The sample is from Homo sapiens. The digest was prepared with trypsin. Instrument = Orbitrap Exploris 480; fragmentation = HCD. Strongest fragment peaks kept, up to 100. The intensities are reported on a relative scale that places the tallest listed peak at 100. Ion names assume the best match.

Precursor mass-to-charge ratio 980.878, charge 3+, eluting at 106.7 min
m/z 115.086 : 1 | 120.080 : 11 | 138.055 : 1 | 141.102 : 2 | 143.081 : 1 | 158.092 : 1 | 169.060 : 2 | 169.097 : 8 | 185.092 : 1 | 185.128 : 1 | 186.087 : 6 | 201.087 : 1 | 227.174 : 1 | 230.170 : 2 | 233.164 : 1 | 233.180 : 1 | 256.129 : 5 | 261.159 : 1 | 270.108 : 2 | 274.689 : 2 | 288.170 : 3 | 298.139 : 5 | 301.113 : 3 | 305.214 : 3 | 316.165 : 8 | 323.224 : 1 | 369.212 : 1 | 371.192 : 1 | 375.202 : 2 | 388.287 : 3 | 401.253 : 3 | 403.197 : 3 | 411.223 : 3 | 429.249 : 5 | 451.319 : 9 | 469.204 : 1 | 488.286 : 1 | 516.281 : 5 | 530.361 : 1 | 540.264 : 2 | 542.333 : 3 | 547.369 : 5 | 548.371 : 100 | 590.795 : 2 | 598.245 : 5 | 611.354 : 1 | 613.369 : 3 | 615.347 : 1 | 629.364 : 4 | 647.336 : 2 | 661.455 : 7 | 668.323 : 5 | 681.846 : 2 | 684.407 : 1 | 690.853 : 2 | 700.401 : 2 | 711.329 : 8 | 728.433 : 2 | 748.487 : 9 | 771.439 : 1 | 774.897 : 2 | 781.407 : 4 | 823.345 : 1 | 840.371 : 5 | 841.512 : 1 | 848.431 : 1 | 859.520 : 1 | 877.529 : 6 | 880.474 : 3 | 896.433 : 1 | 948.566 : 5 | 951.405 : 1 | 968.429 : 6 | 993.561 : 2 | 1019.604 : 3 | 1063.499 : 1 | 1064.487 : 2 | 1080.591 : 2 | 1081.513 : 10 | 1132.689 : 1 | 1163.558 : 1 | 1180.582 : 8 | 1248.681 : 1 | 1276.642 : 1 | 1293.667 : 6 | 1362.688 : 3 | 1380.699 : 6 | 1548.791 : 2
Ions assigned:
451.319	y1+
548.371	y2+
274.689	y2++
661.455	y3+
748.487	y4+
877.529	y5+
948.566	y6+
1019.604	y7+
1132.689	y8+
186.087	b2+
301.113	b3+
469.204	b5+
598.245	b6+
711.329	b7+
840.371	b8+
968.429	b9+
1081.513	b10+
1180.582	b11+
1293.667	b12+
1380.699	b13+
1548.791	b15+
530.361	y2-H2O+
859.520	y5-H2O+
169.060	b2-NH3+
823.345	b8-NH3+
951.405	b9-NH3+
1063.499	b10-H2O+
1064.487	b10-NH3+
1163.558	b11-NH3+
1276.642	b12-NH3+
1362.688	b13-H2O+
158.092	a2+
115.086	int. AA-CO
141.102	int. PA-CO
143.081	int. AA
169.097	int. PA
185.092	int. SP
185.128	int. LA
201.087	int. AE
227.174	int. IL
233.164	int. FI-CO
256.129	int. SPA
261.159	int. FI
298.139	int. PAE
316.165	int. PAF
369.212	int. LSPA
371.192	int. LEQ
403.197	int. SPAF
411.223	int. PAEL
429.249	int. PAFI
540.264	int. PAELE
542.333	int. PAFIL
613.369	int. PAFILA
668.323	int. PAELEQ
120.080	imm(F)
305.214	tag ion
Candidate: NADPAELEQIVLSPAFILAAESLPK[TMTpro]
Est. probability: 99%
Formula: C128[13C]7H219N29[15N]2O41
Monoisotopic mass: 2939.6180 Da
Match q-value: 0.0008
Protein: Collagen alpha-3(VI) chain (COL6A3, P12111)
Position in protein: 977-1001
Protein's organism: Homo sapiens
Measured neutral mass: 2939.612 Da